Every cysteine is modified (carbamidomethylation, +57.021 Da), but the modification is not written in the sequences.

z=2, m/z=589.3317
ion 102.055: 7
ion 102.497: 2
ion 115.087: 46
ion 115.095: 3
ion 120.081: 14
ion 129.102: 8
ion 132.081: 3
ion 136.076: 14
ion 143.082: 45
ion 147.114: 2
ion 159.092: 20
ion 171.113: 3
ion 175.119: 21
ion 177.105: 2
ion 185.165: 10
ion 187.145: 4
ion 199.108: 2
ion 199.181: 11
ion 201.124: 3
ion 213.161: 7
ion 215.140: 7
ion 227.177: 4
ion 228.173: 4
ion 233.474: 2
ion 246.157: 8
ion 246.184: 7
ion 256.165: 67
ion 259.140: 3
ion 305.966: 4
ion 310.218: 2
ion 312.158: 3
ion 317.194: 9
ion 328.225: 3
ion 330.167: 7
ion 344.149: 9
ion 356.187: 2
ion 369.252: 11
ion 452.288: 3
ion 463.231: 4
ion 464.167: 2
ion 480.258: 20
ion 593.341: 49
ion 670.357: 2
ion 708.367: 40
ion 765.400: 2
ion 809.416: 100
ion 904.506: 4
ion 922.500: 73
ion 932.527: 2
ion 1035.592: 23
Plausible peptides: {"[Carbamyl]-VIITDIYAAR": "very likely"}
Molecular formula: C53H88N14O16 | Calculated monoisotopic mass: 1176.6503 Da | Intensity explained: 82% | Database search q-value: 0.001 | Measured neutral mass: 1176.649 Da | Stretches of unproven order: none
Assigned peaks: 115.087 a1+, 136.076 imm(Y), 143.082 b1+, 175.119 y1+, 187.145 internal IT-CO, 199.181 internal II-CO, 215.140 internal IT, 227.177 internal II, 228.173 a2+, 246.157 y2+, 256.165 b2+, 312.158 internal ITD-H2O, 317.194 y3+, 328.225 internal IIT, 330.167 internal ITD, 369.252 b3+, 452.288 b4-H2O+, 463.231 y4-NH3+, 480.258 y4+, 593.341 y5+, 708.367 y6+, 809.416 y7+, 922.500 y8+, 1035.592 y9+

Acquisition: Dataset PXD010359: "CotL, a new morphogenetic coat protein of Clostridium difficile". Origin (species): Clostridioides difficile 630. Experimental condition: strain: 630; material: spores; extract: total spore proteins, urea 8 M. Digestion protease: trypsin. Fragmentation by HCD; spectra measured on Q Exactive HF.